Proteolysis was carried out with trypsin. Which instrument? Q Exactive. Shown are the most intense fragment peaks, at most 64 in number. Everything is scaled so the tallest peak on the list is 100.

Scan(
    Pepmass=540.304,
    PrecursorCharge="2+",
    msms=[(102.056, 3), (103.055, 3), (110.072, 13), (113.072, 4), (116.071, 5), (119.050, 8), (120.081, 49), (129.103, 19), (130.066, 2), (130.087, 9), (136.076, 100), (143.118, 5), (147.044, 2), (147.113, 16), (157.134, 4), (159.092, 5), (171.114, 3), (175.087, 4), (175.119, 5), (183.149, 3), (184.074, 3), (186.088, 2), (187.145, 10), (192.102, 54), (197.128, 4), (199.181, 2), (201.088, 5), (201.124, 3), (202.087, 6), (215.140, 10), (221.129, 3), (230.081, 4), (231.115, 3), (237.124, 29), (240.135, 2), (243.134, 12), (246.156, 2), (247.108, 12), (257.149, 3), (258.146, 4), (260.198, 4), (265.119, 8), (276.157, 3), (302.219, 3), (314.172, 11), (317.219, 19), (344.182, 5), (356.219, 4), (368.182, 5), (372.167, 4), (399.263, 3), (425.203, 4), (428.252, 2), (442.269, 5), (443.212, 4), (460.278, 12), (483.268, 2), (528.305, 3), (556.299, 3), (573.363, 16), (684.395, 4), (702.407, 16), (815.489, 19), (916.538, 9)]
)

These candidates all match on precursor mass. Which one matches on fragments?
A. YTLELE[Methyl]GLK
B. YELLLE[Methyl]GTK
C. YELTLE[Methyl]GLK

A

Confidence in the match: 90%
Fragment annotation: {"immonium E": 102.06, "y1-H2O": 129.10, "y1-NH3": 130.09, "immonium Y": 136.08, "int. GL-CO": 143.12, "y1": 147.11, "int. GL": 171.11, "int. TL-CO": 187.15, "int. TL-H2O": 197.13, "int. E[Methyl]G": 201.09, "int. TL": 215.14, "a2": 237.12, "int. LE": 243.13, "b2-H2O": 247.11, "int. LE[Methyl]": 257.15, "y2": 260.20, "b2": 265.12, "int. LE[Methyl]G": 314.17, "y3": 317.22, "int. TLE": 344.18, "int. LEL": 356.22, "y4-H2O": 442.27, "int. ELE[Methyl]G": 443.21, "y4": 460.28, "y5": 573.36, "y6-H2O": 684.40, "y6": 702.41, "y7": 815.49, "y8": 916.54}